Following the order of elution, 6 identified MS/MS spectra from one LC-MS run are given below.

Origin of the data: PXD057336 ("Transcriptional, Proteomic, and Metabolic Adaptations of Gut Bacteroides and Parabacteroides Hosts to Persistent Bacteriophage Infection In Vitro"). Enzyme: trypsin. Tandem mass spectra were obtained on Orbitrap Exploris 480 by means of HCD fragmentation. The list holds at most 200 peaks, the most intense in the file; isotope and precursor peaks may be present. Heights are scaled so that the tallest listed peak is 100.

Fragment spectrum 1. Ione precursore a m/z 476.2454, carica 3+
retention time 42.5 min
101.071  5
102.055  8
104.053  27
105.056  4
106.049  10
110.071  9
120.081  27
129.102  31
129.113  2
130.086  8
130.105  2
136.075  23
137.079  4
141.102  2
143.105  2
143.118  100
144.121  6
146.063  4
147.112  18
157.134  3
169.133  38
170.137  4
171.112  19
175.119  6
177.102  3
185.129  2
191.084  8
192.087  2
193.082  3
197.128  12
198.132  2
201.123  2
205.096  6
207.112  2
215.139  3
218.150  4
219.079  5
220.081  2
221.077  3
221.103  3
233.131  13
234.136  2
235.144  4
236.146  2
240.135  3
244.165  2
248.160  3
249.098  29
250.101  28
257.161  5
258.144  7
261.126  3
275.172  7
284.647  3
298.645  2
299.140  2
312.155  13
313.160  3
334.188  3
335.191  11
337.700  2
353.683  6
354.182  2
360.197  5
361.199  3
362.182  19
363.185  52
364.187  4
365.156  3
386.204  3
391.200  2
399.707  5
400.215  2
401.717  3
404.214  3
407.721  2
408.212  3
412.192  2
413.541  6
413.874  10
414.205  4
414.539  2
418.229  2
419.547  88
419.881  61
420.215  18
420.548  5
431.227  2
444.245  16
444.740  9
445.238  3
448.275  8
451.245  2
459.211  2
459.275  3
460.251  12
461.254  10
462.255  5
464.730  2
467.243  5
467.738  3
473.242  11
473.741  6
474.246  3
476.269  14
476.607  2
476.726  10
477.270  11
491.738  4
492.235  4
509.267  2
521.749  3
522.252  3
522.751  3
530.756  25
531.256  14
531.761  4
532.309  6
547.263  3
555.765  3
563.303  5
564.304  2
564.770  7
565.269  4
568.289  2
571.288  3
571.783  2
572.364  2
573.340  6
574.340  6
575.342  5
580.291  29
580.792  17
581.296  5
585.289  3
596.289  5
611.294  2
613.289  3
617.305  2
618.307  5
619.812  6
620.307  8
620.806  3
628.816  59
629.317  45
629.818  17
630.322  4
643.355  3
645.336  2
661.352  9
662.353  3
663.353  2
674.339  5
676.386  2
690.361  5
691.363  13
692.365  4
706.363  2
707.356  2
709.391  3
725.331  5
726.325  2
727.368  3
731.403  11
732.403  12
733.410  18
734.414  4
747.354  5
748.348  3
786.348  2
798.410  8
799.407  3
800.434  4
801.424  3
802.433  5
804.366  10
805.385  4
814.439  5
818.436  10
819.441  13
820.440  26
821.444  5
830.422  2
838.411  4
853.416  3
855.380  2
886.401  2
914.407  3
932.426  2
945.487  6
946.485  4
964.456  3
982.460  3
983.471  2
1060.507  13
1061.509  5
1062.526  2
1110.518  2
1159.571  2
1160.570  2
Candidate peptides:
#1 GIPVDFHEKEQK | probable
Modifications: none
Calculated monoisotopic mass: 1425.7252 Da
Matched intensity: 48%
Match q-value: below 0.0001
Species: Bacteroides intestinalis
Precursor neutral mass: 1425.714 Da
Stretches of unproven order: G1-I2
Explained peaks:
mz,ion
101.071,imm. Q
102.055,imm. E
110.071,imm. H
120.081,imm. F
129.102,y(1)-H2O
130.086,y(1)-NH3
130.105,y(1)-H2O 13C
143.118,a(2)
144.121,a(2) 13C
147.112,y(1)
171.112,b(2)
257.161,y(2)-H2O
258.144,y(2)-NH3
275.172,y(2)
312.155,internal-PVD
313.160,internal-PVD 13C
386.204,y(3)-H2O
391.200,y(6)-NH3++
399.707,y(6)++
404.214,y(3)
419.547,y(10)+++
419.881,y(10)+++ 13C
420.215,y(10)+++ 13C2
420.548,y(10)+++ 13C3
464.730,y(7)-NH3++
473.242,y(7)++
473.741,y(7)++ 13C
474.246,y(7)++ 13C2
521.749,y(8)-H2O++
522.252,y(8)-H2O++ 13C
522.751,y(8)-H2O++ 13C2
530.756,y(8)++
531.256,y(8)++ 13C
531.761,y(8)++ 13C2
532.309,y(4)
571.288,y(9)-H2O++
571.783,y(9)-NH3++
580.291,y(9)++
580.792,y(9)++ 13C
581.296,y(9)++ 13C2
619.812,y(10)-H2O++
620.307,y(10)-NH3++
620.806,y(10)-NH3++ 13C
628.816,y(10)++
629.317,y(10)++ 13C
629.818,y(10)++ 13C2
630.322,y(10)++ 13C3
661.352,y(5)
662.353,y(5) 13C
663.353,y(5) 13C2
798.410,y(6)
799.407,y(6) 13C
945.487,y(7)
946.485,y(7) 13C
1060.507,y(8)
1061.509,y(8) 13C
1159.571,y(9)
1160.570,y(9) 13C

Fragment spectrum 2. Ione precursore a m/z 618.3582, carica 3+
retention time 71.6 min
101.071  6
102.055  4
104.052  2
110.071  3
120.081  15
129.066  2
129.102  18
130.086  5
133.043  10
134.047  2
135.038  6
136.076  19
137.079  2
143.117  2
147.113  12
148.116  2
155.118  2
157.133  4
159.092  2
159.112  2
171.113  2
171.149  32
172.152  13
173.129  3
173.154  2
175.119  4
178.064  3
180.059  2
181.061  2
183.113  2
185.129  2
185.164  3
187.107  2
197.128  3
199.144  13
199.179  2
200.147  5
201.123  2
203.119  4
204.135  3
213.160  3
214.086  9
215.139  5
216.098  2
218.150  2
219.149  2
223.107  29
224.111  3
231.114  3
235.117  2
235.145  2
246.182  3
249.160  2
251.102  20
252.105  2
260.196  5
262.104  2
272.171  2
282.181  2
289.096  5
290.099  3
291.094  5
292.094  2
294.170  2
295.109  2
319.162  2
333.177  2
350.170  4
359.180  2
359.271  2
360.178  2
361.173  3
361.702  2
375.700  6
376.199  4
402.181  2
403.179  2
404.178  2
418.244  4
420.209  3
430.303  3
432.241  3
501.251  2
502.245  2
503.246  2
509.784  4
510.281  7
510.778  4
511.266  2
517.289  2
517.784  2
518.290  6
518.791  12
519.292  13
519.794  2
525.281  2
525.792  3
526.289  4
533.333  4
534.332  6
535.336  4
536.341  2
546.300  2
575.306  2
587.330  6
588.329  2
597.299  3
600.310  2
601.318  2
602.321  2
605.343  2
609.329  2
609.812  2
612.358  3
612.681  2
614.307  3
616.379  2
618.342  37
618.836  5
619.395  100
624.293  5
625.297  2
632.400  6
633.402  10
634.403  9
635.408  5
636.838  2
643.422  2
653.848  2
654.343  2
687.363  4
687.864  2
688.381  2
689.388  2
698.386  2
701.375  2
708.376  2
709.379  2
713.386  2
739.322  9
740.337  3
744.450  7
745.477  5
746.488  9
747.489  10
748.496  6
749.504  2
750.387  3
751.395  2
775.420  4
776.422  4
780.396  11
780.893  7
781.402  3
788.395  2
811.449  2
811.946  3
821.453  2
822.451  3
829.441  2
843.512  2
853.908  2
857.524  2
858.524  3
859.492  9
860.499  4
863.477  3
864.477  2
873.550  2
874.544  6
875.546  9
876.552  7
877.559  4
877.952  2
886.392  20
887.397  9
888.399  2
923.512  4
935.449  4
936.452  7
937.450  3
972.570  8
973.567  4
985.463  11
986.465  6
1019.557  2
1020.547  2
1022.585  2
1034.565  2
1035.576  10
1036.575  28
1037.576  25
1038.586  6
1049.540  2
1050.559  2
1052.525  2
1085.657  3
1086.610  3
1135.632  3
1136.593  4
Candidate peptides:
#1 ELKPHYLLDTNVAVLK | confident
Modifications: none
Calculated monoisotopic mass: 1852.0458 Da
Matched intensity: 16%
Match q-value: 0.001
Precursor neutral mass: 1852.053 Da
Stretches of unproven order: E1-H5, N11-V12
Explained peaks:
mz,ion
102.055,a(1)
110.071,imm. H
129.102,y(1)-H2O
130.086,y(1)-NH3
136.076,imm. Y
137.079,imm. Y 13C
147.113,y(1)
148.116,y(1) 13C
215.139,a(2)
260.196,y(2)
294.170,b(5)-H2O++
359.271,y(3)
375.700,b(6)-H2O++
376.199,b(6)-H2O++ 13C
430.303,y(4)
432.241,b(7)-H2O++
534.332,y(10)-H2O++
546.300,b(9)-H2O++
587.330,b(5)-H2O
588.329,b(5)-H2O 13C
605.343,b(5)
612.358,precursor-H2O+++
612.681,precursor-NH3+++
643.422,y(6)
653.848,b(11)-H2O++
744.450,y(7)
750.387,b(6)-H2O
751.395,b(6)-H2O 13C
859.492,y(8)
860.499,y(8) 13C
863.477,b(7)-H2O
864.477,b(7)-H2O 13C
972.570,y(9)
973.567,y(9) 13C
1085.657,y(10)
Likely interfering peptide: VSIC[+57.0215]SIIEDAK, charge 2, m/z 617.82; its peaks: b(2) 187.107, y(2) 218.150, y(3) 333.177, y(5) 575.306, y(7) 775.420, y(8) 935.449

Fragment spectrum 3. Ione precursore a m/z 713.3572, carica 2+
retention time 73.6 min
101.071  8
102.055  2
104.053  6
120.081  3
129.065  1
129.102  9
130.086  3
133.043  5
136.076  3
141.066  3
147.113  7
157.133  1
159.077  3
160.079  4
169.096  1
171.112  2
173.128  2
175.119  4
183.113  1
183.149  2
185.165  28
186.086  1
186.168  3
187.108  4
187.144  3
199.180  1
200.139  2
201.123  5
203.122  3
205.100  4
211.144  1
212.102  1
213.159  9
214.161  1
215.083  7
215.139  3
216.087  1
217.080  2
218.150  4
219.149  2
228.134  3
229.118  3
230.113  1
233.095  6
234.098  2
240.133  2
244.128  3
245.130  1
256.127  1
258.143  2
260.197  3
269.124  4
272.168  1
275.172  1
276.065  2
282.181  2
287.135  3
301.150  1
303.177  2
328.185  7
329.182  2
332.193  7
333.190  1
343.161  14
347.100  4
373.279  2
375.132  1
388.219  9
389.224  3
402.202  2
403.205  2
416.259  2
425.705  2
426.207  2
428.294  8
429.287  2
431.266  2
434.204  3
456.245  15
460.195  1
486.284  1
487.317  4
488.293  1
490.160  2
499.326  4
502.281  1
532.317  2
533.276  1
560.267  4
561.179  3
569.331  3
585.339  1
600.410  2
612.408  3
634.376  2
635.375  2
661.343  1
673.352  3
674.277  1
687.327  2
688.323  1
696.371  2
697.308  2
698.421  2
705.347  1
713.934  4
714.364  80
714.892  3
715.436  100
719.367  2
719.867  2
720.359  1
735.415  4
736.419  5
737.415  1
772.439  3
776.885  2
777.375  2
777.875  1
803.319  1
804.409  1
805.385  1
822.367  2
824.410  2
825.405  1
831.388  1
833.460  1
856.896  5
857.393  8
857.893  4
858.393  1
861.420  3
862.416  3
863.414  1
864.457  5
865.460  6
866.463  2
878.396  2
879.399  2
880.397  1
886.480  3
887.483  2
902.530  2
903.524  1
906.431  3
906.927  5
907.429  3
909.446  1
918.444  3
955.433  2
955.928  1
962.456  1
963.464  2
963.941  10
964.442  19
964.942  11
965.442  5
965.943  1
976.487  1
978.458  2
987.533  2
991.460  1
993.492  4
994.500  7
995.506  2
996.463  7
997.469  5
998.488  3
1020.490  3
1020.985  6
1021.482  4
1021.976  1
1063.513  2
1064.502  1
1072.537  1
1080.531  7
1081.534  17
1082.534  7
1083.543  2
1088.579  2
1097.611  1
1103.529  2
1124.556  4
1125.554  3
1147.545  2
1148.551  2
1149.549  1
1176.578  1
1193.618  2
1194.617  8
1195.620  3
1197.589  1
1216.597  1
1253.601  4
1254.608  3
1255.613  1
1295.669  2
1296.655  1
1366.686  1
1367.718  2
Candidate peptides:
#1 MTLSEETFALQR | probable
Modifications: none
Calculated monoisotopic mass: 1424.6970 Da
Matched intensity: 9%
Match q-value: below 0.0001
Precursor neutral mass: 1424.700 Da
Stretches of unproven order: M1-T2, T7-A9
Explained peaks:
mz,ion
101.071,imm. Q
102.055,imm. E
104.053,imm. M
120.081,imm. F
175.119,y(1)
205.100,a(2)
215.083,b(2)-H2O
216.087,b(2)-H2O 13C
233.095,b(2)
234.098,b(2) 13C
303.177,y(2)
416.259,y(3)
735.415,y(6)
864.457,y(7)
993.492,y(8)
1063.513,y(9)-NH3
1080.531,y(9)
1176.578,y(10)-NH3
1193.618,y(10)
Likely interfering peptide: VLDVC[+57.0215]DALEKGDYETVGQK, charge 3, m/z 713.68; its peaks: y(1) 147.113, b(2) 213.159, y(2) 275.172, b(3) 328.185, y(3) 332.193, y(7) 824.410, y(9) 996.463, y(10) 1124.556, y(11) 1253.601, y(12) 1366.686

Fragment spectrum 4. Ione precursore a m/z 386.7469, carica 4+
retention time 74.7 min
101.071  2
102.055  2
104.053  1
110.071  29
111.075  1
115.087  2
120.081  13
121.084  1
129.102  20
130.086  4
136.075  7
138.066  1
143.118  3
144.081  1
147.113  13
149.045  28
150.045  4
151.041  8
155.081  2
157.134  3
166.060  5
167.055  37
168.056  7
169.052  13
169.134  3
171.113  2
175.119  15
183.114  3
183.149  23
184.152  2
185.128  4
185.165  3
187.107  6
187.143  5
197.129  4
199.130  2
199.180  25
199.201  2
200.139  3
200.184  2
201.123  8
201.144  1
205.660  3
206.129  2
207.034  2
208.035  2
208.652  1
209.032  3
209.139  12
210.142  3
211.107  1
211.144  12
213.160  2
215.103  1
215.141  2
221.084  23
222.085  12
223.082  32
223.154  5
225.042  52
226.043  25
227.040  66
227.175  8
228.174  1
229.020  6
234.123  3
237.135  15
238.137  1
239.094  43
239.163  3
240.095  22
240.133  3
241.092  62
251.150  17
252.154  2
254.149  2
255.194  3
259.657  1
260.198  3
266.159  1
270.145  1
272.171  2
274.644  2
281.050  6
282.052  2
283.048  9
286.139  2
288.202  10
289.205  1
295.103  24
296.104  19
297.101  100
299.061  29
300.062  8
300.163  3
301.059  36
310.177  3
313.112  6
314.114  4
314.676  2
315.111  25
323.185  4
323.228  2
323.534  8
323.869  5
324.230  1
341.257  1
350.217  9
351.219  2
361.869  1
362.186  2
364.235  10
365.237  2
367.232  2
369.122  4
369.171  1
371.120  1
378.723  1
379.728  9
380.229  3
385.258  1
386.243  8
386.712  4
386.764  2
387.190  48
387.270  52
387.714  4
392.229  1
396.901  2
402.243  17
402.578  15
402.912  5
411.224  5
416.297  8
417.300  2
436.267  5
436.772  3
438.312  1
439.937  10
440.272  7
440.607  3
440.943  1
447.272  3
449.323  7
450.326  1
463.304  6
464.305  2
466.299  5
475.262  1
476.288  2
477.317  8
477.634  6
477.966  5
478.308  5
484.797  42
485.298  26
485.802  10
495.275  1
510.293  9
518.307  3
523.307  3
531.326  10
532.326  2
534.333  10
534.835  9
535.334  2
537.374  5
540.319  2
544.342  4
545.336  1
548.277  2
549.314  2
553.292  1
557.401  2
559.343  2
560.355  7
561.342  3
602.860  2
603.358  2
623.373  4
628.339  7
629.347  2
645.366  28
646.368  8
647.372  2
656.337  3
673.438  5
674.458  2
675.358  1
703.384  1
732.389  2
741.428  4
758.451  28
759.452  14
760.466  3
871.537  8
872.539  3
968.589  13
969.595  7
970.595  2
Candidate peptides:
#1 LLLHVPIINDKIR | confident
Modifications: none
Calculated monoisotopic mass: 1542.9610 Da
Matched intensity: 30%
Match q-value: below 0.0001
Precursor neutral mass: 1542.958 Da
Stretches of unproven order: none
Explained peaks:
mz,ion
110.071,imm. H
111.075,imm. H 13C
175.119,y(1)
199.180,a(2)
200.139,y(3)-NH3++
200.184,a(2) 13C
208.652,y(3)++
227.175,b(2)
239.163,b(4)++
288.202,y(2)
289.205,y(2) 13C
314.676,y(5)-NH3++
323.185,y(5)++
323.534,y(8)+++
323.869,y(8)+++ 13C
324.230,internal-PII
350.217,internal-LHV
351.219,internal-LHV 13C
364.235,internal-LLH
365.237,internal-LLH 13C
379.728,y(6)++
380.229,y(6)++ 13C
402.243,y(10)+++
402.578,y(10)+++ 13C
402.912,y(10)+++ 13C2
416.297,y(3)
417.300,y(3) 13C
436.267,y(7)++
436.772,y(7)++ 13C
439.937,y(11)+++
440.272,y(11)+++ 13C
440.607,y(11)+++ 13C2
440.943,y(11)+++ 13C3
447.272,internal-LHVP
449.323,a(4)
450.326,a(4) 13C
463.304,internal-LLHV
464.305,internal-LLHV 13C
476.288,y(8)-NH3++
477.317,b(4)
477.634,y(12)+++
477.966,y(12)+++ 13C
484.797,y(8)++
485.298,y(8)++ 13C
485.802,y(8)++ 13C2
531.326,y(4)
532.326,y(4) 13C
534.333,y(9)++
534.835,y(9)++ 13C
535.334,y(9)++ 13C2
602.860,y(10)++
603.358,y(10)++ 13C
628.339,y(5)-NH3
629.347,y(5)-NH3 13C
645.366,y(5)
646.368,y(5) 13C
647.372,y(5) 13C2
673.438,b(6)
741.428,y(6)-NH3
758.451,y(6)
759.452,y(6) 13C
871.537,y(7)
872.539,y(7) 13C
968.589,y(8)
969.595,y(8) 13C
970.595,y(8) 13C2

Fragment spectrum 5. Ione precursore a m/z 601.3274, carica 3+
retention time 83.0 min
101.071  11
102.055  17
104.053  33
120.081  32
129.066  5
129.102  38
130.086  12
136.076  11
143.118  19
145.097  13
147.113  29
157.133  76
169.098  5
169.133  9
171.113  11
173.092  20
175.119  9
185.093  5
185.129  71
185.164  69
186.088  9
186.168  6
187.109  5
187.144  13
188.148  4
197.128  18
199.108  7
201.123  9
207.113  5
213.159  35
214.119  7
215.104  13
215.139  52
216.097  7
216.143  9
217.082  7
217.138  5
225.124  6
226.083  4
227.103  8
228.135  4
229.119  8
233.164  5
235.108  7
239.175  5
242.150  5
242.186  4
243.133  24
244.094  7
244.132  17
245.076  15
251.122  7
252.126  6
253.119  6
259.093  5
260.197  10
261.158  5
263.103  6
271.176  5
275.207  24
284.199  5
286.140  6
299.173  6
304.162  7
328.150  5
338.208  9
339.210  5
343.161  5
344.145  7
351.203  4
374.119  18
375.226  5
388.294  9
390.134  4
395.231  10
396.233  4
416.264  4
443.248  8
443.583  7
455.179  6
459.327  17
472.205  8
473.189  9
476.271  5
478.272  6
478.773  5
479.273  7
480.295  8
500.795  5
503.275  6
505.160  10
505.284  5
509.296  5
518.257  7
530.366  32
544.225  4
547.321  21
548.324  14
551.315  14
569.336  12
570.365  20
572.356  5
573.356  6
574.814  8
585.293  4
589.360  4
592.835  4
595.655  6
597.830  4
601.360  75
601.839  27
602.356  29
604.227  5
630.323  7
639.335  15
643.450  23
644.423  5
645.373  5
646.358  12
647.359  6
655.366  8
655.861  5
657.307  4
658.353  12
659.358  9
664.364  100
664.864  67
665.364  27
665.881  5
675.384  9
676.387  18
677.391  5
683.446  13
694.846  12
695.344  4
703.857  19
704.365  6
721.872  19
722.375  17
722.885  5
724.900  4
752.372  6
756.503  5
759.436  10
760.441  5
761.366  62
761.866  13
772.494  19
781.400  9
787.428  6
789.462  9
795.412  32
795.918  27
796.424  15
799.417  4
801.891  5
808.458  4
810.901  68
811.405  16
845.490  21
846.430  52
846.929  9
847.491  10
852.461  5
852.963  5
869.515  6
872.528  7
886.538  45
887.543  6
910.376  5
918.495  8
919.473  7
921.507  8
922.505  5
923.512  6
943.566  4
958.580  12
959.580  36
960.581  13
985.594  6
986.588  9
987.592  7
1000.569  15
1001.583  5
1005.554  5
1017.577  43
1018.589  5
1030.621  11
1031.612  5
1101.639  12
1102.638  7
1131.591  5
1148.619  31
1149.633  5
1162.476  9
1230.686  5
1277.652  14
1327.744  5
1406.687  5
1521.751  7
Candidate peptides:
#1 VLFDPETGALLKVDRE | confident
Modifications: none
Calculated monoisotopic mass: 1800.9622 Da
Matched intensity: 23%
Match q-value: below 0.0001
Precursor neutral mass: 1800.960 Da
Stretches of unproven order: V1-L2, V13-D14, R15-E16
Explained peaks:
mz,ion
102.055,imm. E
120.081,imm. F
185.164,a(2)
186.168,a(2) 13C
213.159,b(2)
242.150,internal-GAL
251.122,y(4)-NH3++
304.162,y(2)
328.150,internal-PET
500.795,y(9)++
518.257,y(4)
551.315,y(10)++
595.655,precursor-NH3+++
646.358,y(5)
647.359,y(5) 13C
655.366,y(12)-H2O++
664.364,y(12)++
664.864,y(12)++ 13C
665.364,y(12)++ 13C2
721.872,y(13)++
722.375,y(13)++ 13C
759.436,y(6)
760.441,y(6) 13C
795.412,y(14)++
795.918,y(14)++ 13C
796.424,y(14)++ 13C2
872.528,y(7)
943.566,y(8)
1000.569,y(9)
1101.639,y(10)
1102.638,y(10) 13C
1230.686,y(11)
1327.744,y(12)
Likely interfering peptide: LAVDEEMMNEIAAIKK, charge 3, m/z 602.31; its peaks: y(1) 147.113, b(2) 185.129, y(2) 275.207, b(3) 284.199, y(3) 388.294, y(4) 459.327, y(5) 530.366, y(6) 643.450, b(6) 657.307, y(7) 772.494, y(8) 886.538, y(9) 1017.577, y(10) 1148.619, b(10) 1162.476, y(11) 1277.652

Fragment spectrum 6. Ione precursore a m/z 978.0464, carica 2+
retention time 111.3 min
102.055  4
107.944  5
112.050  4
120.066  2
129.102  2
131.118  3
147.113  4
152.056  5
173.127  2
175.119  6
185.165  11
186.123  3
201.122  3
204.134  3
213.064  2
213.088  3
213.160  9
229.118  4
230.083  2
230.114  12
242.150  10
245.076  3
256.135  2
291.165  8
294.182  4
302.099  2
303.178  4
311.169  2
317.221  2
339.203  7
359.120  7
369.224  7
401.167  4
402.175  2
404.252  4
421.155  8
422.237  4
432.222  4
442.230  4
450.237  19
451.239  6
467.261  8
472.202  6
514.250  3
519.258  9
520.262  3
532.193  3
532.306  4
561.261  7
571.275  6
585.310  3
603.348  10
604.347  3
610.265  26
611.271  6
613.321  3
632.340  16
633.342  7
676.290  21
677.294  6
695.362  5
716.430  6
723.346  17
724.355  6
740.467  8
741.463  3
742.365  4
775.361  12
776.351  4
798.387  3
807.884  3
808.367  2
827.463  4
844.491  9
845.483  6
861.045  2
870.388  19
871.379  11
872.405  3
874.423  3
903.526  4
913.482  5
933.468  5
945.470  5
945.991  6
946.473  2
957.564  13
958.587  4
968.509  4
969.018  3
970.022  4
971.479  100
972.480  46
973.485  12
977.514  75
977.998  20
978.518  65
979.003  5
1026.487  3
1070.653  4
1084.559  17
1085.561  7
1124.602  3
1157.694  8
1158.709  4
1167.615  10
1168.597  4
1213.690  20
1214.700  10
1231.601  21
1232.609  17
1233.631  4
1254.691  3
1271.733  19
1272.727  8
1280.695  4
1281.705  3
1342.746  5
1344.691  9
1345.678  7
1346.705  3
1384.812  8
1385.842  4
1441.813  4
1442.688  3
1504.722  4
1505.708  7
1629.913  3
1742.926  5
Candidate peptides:
#1 LVNDEINSLIQIAQLSGK | confident
Modifications: none
Calculated monoisotopic mass: 1954.0735 Da
Matched intensity: 15%
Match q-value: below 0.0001
Precursor neutral mass: 1954.078 Da
Stretches of unproven order: L1-V2, N3-D4
Explained peaks:
mz,ion
102.055,imm. E
129.102,y(1)-H2O
147.113,y(1)
185.165,a(2)
186.123,y(2)-H2O
204.134,y(2)
213.160,b(2)
291.165,y(3)
404.252,y(4)
442.230,b(4)
532.306,y(5)
571.275,b(5)
603.348,y(6)
604.347,y(6) 13C
716.430,y(7)
798.387,b(7)
827.463,y(8)-NH3
844.491,y(8)
957.564,y(9)
1070.653,y(10)
1157.694,y(11)
1254.691,y(12)-NH3
1271.733,y(12)
1272.727,y(12) 13C
1384.812,y(13)
1742.926,y(16)